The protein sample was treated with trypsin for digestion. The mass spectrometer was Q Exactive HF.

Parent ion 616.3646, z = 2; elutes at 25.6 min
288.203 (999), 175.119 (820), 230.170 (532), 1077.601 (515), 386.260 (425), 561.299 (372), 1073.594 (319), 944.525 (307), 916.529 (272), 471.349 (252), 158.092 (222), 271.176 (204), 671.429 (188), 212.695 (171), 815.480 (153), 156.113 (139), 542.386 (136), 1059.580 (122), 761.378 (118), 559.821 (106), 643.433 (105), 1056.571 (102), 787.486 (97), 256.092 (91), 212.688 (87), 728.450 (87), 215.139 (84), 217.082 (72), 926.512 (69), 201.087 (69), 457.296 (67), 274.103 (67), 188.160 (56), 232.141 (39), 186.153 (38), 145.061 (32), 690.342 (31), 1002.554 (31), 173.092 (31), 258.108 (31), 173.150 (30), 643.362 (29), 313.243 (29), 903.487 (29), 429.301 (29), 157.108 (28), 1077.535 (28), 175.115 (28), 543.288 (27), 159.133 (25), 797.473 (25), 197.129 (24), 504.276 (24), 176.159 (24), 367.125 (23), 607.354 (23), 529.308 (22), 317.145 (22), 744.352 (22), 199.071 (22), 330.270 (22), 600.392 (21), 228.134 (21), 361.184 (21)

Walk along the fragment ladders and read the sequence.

Neutral precursor mass: 1230.715 Da, from m/z 616.3646 at charge 2+.

y series, C-terminal residue first, counted from water plus a proton (19.018):
y1 175.119: +156.101 = R
y2 288.203: +113.084 = L/I
y4 504.276: +216.073 = a gap consistent with D + T, or E + S
y5 561.299: +57.023 = G
y6 690.342: +129.043 = E
y7 761.378: +71.036 = A
Taking the last y ion from MH+ leaves 470.34 = a gap consistent with K(+229.16) + L/I

With a proton (1.007) as the starting point, the b ladder from the N-terminus reads:
b2 471.349: +470.342 = a gap consistent with K(+229.16) + L/I
b3 542.386: +71.037 = A
b4 671.429: +129.043 = E
b5 728.450: +57.021 = G
b6 815.480: +87.030 = S
b7 944.525: +129.045 = E
MH+ less water exceeds the last b ion by 269.19, corresponding to a gap consistent with L/I + R

Putting the steps together: [470.342]AEGSELR. This is not a full sequence. L = Leu or Ile.

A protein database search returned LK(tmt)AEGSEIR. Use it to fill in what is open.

470.342: LK(tmt), 470.342 by calculation
Calculated mass 1230.713 Da; observed 1230.715 Da.

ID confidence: almost certain, 99%
Annotation: 175.119 is y1; 288.203 is y2; 504.276 is y4; 561.299 is y5; 690.342 is y6; 761.378 is y7; 559.821 is y8++; 471.349 is b2; 542.386 is b3; 671.429 is b4; 728.450 is b5; 815.480 is b6; 944.525 is b7; 529.308 is b8++; 157.108 is y1-H2O; 158.092 is y1-NH3; 271.176 is y2-NH3; 543.288 is y5-H2O; 744.352 is y7-NH3; 797.473 is b6-H2O; 926.512 is b7-H2O; 643.433 is a4; 787.486 is a6; 916.529 is a7; 607.354 is parent-H2O++; 145.061 is int(GS); 173.092 is int(AE-CO); 199.071 is int(SE-H2O); 201.087 is int(AE); 217.082 is int(SE); 256.092 is int(EGS-H2O); 258.108 is int(AEG); 274.103 is int(EGS); 429.301 is int(K(tmt)A); 230.170 is intact tag